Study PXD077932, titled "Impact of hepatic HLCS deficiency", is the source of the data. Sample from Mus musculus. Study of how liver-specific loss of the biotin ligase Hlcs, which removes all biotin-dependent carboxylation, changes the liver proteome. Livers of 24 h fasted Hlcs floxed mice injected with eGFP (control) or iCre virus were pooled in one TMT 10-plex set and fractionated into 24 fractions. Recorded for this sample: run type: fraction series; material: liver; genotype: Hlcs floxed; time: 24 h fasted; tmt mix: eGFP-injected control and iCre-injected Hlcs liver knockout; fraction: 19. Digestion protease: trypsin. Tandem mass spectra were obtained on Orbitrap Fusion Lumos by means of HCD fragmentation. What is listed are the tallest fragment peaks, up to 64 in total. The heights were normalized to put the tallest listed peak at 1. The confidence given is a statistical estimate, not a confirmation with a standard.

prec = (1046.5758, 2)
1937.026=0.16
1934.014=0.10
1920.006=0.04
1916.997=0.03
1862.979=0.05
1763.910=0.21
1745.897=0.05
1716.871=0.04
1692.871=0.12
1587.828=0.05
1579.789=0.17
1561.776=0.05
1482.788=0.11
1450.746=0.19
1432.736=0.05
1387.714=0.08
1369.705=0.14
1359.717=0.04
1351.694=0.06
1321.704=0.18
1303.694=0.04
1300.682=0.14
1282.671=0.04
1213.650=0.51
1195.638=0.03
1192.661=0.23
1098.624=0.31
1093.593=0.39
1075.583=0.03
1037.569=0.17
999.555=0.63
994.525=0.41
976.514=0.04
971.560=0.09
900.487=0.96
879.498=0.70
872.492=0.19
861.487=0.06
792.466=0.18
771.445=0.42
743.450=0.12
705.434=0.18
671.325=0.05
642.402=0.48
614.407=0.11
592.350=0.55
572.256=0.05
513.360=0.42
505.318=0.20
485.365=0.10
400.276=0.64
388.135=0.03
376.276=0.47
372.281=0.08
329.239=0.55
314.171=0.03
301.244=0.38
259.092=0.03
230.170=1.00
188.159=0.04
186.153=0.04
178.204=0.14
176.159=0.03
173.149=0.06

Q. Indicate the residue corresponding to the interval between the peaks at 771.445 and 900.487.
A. The residue mass of glutamate (E) is 129.043, which matches the gap of 129.042.

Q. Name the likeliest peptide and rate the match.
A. {"(tmt)-VALEEEVVDSSISEK(tmt)": "99%"}

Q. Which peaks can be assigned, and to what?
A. [(230.170, "intact tag"), (259.092, "internal EE"), (301.244, "a1"), (314.171, "internal ALE"), (329.239, "b1"), (372.281, "a2"), (376.276, "y1"), (388.135, "internal EEE"), (400.276, "b2"), (485.365, "a3"), (505.318, "y2"), (513.360, "b3"), (592.350, "y3"), (614.407, "a4"), (642.402, "b4"), (705.434, "y4"), (743.450, "a5"), (771.445, "b5"), (792.466, "y5"), (861.487, "y6-H2O"), (872.492, "a6"), (879.498, "y6"), (900.487, "b6"), (971.560, "a7"), (976.514, "y7-H2O"), (994.525, "y7"), (999.555, "b7"), (1037.569, "precursor-H2O++"), (1075.583, "y8-H2O"), (1093.593, "y8"), (1098.624, "b8"), (1192.661, "y9"), (1195.638, "b9-H2O"), (1213.650, "b9"), (1282.671, "b10-H2O"), (1300.682, "b10"), (1303.694, "y10-H2O"), (1321.704, "y10"), (1359.717, "a11"), (1369.705, "b11-H2O"), (1387.714, "b11"), (1432.736, "y11-H2O"), (1450.746, "y11"), (1482.788, "b12-H2O"), (1561.776, "y12-H2O"), (1579.789, "y12"), (1587.828, "b13"), (1692.871, "y13"), (1716.871, "b14"), (1745.897, "y14-H2O"), (1763.910, "y14")]

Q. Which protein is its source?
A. Polymeric immunoglobulin receptor (Pigr, O70570), residues 585 to 599.

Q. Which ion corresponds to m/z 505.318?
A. m/z 505.318 represents y2, namely the last 2 residues (EK), charge 1+.

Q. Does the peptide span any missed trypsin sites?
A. Zero missed sites.

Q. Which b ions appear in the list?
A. b1, b2, b3, b4, b5, b6, b7, b8, b9, b10, b11, b13 and b14.